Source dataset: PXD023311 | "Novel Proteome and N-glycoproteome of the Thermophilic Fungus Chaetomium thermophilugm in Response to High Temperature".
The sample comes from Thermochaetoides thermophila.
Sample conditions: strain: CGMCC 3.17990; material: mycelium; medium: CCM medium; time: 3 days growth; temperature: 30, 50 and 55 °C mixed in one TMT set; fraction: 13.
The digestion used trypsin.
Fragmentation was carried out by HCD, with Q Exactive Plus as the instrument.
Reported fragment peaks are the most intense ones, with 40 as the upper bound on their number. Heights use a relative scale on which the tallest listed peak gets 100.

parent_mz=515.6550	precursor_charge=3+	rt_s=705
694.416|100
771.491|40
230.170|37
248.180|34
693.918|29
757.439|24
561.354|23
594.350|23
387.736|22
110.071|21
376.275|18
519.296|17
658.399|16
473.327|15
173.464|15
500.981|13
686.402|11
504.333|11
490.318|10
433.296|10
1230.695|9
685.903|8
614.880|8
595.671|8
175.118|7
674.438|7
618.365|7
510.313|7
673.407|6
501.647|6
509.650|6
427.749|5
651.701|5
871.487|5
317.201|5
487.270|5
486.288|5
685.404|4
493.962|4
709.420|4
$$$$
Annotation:
* 376.275 = y1+
* 490.318 = y2+
* 561.354 = y3+
* 674.438 = y4+
* 771.491 = y5+
* 614.880 = y9++
* 317.201 = b1+
* 519.296 = b3+
* 618.365 = b4+
* 387.736 = b5++
* 757.439 = b5-NH3+
* 427.749 = b6-NH3++
* 509.650 = prec-H2O+++
* 230.170 = tag ion
Assignment: [TMT6plex]-STTVRPLANK[TMT6plex], confident
Molecular formula: C62[13C]8H123N17[15N]2O19
Theoretical neutral mass: 1543.9452 Da
Precursor error: -1.3 ppm
Explained intensity: 38%
Protein match: DNA polymerase V-like protein (CTHT_0059310, G0SD85)
Residues: 886-895
Species: Chaetomium thermophilum
Precursor neutral mass: 1543.943 Da